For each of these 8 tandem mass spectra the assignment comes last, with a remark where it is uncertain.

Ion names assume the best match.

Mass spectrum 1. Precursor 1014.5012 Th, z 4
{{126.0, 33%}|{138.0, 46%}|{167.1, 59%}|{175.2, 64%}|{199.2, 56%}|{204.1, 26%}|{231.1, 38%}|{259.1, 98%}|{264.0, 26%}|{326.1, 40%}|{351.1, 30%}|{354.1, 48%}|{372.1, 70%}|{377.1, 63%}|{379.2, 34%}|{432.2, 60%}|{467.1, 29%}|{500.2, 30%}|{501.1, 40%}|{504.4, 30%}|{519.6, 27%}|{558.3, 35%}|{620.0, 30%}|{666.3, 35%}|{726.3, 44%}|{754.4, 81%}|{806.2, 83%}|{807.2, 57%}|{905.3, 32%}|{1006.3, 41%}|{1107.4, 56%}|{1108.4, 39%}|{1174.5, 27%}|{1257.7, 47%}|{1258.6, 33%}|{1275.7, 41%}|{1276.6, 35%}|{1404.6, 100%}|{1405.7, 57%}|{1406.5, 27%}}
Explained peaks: -
Matches: none found

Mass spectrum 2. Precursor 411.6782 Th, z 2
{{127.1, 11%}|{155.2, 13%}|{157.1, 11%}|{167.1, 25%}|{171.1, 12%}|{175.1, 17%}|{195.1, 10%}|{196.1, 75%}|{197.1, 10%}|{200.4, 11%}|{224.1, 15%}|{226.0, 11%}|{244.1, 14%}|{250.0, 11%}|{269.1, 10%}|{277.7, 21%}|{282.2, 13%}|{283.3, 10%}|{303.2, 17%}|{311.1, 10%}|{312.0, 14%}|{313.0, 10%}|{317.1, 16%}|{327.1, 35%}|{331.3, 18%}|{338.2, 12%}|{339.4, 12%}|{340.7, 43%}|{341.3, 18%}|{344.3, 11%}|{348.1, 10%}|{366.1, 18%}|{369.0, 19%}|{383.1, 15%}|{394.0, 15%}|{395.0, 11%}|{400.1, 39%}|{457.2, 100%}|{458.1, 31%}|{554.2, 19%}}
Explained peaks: y1-H2O = 157.1 | b2-H3PO4 = 171.1 | y1 = 175.1 | b2 = 269.1 | y6 2+ = 277.7 | y3 = 303.2 | b3-H2O = 348.1 | b3 = 366.1 | y4-NH3 = 383.1 | y4 = 400.1 | y5 = 457.2 | y5 iso1 = 458.1 | y6 = 554.2
Matches:
1) TS(+79.97)PGPAGR, probability 90%
2) T(+79.97)SPGPAGR, probability 10%
Localization is not certain.
Taxon: Mus musculus
Order not fixed by the main ion series: T1-S2, A6-G7

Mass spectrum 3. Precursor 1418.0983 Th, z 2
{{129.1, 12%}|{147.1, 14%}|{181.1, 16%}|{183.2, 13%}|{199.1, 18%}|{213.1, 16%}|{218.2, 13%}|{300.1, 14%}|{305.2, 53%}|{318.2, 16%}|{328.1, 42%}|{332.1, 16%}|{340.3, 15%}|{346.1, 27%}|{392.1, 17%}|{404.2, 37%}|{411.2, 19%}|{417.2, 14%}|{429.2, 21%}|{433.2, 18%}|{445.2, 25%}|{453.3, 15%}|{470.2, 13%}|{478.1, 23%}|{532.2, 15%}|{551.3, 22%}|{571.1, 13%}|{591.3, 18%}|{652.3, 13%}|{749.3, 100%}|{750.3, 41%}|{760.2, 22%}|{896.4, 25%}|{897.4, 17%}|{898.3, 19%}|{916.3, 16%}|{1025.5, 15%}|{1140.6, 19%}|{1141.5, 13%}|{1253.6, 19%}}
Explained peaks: y1-H2O = 129.1 | y1 = 147.1 | b2-H2O = 199.1 | y2 = 218.2 | y3 = 305.2 | a3 = 318.2 | b3-H2O = 328.1 | b3 = 346.1 | y4 = 404.2 | b4-H2O = 429.2 | y5 = 551.3 | y6 = 652.3 | y7 = 749.3 | y7 iso1 = 750.3 | y8 = 896.4 | y8 iso1 = 897.4 | y9 = 1025.5 | y10 = 1140.6 | y10 iso1 = 1141.5 | y11 = 1253.6
Matches:
1) ESETFSDS(+79.97)S(+79.97)PIEIIDEFPTFVSAK, probability 45%
2) ESETFS(+79.97)DSS(+79.97)PIEIIDEFPTFVSAK, probability 25%
3) ESET(+79.97)FSDSS(+79.97)PIEIIDEFPTFVSAK, probability 10%
4) ESETFS(+79.97)DS(+79.97)SPIEIIDEFPTFVSAK, probability 5%
Localization is not certain.
Taxon: Mus musculus

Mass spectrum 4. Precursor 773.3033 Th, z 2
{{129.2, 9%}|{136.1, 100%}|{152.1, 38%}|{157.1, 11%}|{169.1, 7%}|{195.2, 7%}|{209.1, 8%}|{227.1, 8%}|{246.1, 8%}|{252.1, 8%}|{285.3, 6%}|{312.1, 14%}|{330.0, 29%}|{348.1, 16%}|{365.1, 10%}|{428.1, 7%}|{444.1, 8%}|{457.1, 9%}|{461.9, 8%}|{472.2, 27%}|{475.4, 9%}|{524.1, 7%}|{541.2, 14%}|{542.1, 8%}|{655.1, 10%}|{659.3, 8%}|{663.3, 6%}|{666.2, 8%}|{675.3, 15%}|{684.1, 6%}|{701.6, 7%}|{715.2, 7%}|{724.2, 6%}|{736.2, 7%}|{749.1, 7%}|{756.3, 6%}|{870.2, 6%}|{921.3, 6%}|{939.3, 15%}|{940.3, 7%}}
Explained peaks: y1-H2O = 157.1 | b2-H2O = 209.1 | b2 = 227.1 | y2 = 246.1 | y4 = 472.2 | y5-H3PO4 = 541.2 | y6-H3PO4 = 655.1 | y6-NH3 = 736.2 | y8-H3PO4 = 870.2
Matches:
1) EPAIS(+79.97)SQNS(+79.97)PEAR, probability 85%
2) EPAISS(+79.97)QNS(+79.97)PEAR, probability 10%
Localization is not certain.
Taxon: Mus musculus
Order not fixed by the main ion series: E1-P2, A3-S9, P10-E11, A12-R13

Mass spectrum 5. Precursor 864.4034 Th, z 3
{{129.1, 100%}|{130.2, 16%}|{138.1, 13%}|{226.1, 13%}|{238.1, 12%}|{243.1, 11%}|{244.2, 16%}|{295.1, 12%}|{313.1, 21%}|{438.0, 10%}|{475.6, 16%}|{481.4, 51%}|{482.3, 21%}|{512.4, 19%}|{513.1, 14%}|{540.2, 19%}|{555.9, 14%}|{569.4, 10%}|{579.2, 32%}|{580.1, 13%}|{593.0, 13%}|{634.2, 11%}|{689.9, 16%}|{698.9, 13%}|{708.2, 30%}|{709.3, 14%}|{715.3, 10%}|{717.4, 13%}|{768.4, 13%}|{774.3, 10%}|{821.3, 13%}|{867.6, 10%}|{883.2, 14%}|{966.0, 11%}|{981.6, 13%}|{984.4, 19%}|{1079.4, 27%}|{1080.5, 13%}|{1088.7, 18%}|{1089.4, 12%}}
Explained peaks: -
Matches: no peptide assigned

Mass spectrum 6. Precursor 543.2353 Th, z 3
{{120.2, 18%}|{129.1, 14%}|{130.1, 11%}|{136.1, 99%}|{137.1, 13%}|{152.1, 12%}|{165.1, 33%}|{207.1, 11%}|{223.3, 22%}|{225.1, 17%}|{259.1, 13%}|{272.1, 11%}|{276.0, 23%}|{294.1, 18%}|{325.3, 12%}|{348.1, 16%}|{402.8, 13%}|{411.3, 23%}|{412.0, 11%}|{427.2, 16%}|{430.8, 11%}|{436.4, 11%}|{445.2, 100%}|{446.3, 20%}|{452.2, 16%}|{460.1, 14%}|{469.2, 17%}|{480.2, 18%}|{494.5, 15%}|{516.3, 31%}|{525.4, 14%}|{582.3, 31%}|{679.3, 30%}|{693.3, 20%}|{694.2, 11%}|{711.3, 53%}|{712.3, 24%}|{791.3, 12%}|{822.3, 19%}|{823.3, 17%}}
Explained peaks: -
Matches: no confident match

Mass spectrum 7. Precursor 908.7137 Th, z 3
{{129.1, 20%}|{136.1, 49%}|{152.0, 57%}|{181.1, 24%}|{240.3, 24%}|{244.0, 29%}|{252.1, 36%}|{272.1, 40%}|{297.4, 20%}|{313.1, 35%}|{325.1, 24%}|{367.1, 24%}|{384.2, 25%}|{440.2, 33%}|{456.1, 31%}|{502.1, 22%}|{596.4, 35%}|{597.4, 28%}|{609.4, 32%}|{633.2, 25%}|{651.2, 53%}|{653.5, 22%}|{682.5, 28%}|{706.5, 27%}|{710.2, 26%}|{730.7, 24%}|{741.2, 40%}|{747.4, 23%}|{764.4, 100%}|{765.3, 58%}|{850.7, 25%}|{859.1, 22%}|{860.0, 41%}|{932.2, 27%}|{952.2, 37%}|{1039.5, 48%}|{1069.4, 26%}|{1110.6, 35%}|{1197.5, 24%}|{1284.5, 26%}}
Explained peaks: b2 = 252.1 | y2 = 272.1 | b3 = 367.1 | y5 = 596.4 | b6-H3PO4 = 651.2 | y7-NH3 = 747.4 | y7 = 764.4 | y7 iso1 = 765.3 | b18-H3PO4 2+ = 932.2 | y10 = 1039.5 | y11 = 1110.6 | y12 or a10 = 1197.5 | y13 = 1284.5
Matches:
1) NHDSS(+79.97)QPTT(+79.97)PSQSSASSTPAPNLPR, probability 25%
2) NHDS(+79.97)SQPTT(+79.97)PSQSSASSTPAPNLPR, probability 20%
3) NHDSS(+79.97)QPTTPS(+79.97)QSSASSTPAPNLPR, probability 10%
4) NHDS(+79.97)SQPTTPS(+79.97)QSSASSTPAPNLPR, probability 10%
Localization is not certain.

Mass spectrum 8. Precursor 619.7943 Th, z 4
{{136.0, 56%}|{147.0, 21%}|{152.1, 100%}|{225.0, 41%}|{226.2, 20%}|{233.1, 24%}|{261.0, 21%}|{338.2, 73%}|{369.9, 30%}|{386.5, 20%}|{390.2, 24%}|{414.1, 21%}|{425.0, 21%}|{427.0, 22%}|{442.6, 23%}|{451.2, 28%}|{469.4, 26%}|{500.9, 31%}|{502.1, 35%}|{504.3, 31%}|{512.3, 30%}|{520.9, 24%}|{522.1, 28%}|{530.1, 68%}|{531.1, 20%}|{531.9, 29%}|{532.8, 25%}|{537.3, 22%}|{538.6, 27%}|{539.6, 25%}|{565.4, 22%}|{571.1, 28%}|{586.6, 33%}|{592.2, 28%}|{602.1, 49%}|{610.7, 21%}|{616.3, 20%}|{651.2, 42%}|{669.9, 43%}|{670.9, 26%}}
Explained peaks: -
Matches: not identified

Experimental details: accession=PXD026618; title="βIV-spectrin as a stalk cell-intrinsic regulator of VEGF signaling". The sample was sourced from Mus musculus. Run on Orbitrap Fusion Lumos. Low-resolution MS/MS; allow 0.5 m/z on fragment masses.